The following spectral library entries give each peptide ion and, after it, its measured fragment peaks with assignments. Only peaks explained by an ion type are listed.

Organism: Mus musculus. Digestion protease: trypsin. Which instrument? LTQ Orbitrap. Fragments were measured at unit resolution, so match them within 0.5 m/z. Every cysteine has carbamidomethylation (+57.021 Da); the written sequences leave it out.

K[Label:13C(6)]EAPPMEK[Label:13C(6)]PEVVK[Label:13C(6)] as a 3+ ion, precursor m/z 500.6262
1068.74/57[y9] 840.63/57[y7]
790.45/29[b7 iso1] 789.45/123[b7]
773.55/54[b7-NH3 iso1] 772.39/173[b7-NH3]
683.38/1000[y12^2] 674.69/567[b12^2]
660.47/74[b6] 619.03/818[y11^2]
583.35/721[y10^2] 578.48/74[y5 iso1]
577.36/296[y5] 559.51/104[y5-H2O]
494.66/133[prec-H2O^3] 432.40/36[b4]
356.29/99[y6^2] 351.30/65[y3]
335.33/43[b3] 246.24/65[b2-H2O]
153.16/47[y1]
Estimated confidence: 99%